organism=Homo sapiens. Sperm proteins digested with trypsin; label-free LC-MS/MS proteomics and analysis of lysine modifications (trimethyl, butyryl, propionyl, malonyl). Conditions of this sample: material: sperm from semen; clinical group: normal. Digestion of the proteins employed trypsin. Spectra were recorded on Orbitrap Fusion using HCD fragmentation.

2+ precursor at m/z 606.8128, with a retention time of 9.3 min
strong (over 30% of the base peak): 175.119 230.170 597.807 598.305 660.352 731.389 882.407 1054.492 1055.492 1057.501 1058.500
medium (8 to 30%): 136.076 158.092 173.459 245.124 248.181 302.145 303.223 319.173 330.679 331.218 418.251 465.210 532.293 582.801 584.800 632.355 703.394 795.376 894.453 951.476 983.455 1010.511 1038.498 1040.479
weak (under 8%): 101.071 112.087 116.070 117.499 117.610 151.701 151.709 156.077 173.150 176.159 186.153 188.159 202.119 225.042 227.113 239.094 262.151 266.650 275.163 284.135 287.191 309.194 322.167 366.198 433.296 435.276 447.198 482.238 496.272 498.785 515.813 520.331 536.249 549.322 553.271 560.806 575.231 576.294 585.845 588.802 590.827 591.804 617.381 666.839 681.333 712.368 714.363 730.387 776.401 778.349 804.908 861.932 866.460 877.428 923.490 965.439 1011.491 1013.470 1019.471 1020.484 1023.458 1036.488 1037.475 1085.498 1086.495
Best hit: (tmt)-TSNQAYGSR (prob. 0.99)
PTMs: a TMT 6/10/11-plex tag on the N-terminus
Monoisotopic mass: 1211.6098 Da
Error: +1.1 ppm
Explained intensity: 48%
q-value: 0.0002
From protein: Piercer of microtubule wall 1 protein (PIERCE1, Q5BN46)
Protein's organism: Homo sapiens
Order taken from the database: none
Marked peaks: 101.071 is Q immonium; 112.087 is R-NH3 immonium; 136.076 is Y immonium; 158.092 is y1-NH3; 175.119 is y1; 230.170 is intact tag; 245.124 is y2-NH3; 262.151 is y2; 302.145 is y3-NH3; 303.223 is a1; 319.173 is y3; 331.218 is b1; 418.251 is b2; 465.210 is y4-NH3; 482.238 is y4; 532.293 is b3; 536.249 is y5-NH3; 553.271 is y5; 597.807 is prec-H2O++; 598.305 is prec-NH3++; 632.355 is a4; 660.352 is b4; 681.333 is y6; 703.394 is a5; 714.363 is b5-NH3; 731.389 is b5; 778.349 is y7-NH3; 795.376 is y7; 866.460 is a6; 877.428 is b6-NH3; 882.407 is y8; 894.453 is b6; 951.476 is b7; 1010.511 is a8; 1038.498 is b8